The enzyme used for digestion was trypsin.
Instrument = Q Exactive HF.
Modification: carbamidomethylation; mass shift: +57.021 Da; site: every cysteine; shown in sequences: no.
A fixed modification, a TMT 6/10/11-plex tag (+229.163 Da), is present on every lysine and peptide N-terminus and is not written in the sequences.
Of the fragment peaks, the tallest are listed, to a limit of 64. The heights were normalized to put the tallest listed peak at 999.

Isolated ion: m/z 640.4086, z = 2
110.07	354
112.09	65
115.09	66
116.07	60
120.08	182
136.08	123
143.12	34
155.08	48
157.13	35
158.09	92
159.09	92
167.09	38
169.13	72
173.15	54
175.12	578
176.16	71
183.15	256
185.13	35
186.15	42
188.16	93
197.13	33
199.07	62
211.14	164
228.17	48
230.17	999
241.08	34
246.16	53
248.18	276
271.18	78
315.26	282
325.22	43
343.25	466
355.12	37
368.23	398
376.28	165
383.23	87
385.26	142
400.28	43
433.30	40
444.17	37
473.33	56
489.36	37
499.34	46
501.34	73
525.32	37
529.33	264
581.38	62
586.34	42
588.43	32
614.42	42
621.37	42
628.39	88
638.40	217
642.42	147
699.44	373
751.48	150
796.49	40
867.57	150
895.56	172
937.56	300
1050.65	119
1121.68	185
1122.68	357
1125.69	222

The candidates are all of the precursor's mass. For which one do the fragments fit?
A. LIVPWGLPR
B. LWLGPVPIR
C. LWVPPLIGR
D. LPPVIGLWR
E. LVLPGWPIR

(B)

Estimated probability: 99%
Annotated peaks: 230.17 (whole tag), 175.12 (y1), 343.25 (b1), 368.23 (y3-NH3), 699.44 (b4), 937.56 (y8), 315.26 (a1), 529.33 (b2), 183.15 (PI-CO internal), 638.40 (y6), 895.56 (b6), 211.14 (PI internal), 867.57 (a6), 751.48 (y7), 642.42 (b3), 385.26 (y3), 158.09 (y1-NH3), 159.09 (immonium W), 271.18 (y2-NH3), 501.34 (a2), 169.13 (PV-CO internal), 112.09 (immonium R-NH3), 581.38 (y5), 155.08 (GP internal), 614.42 (a3), 621.37 (y6-NH3), 796.49 (b5), 197.13 (PV internal)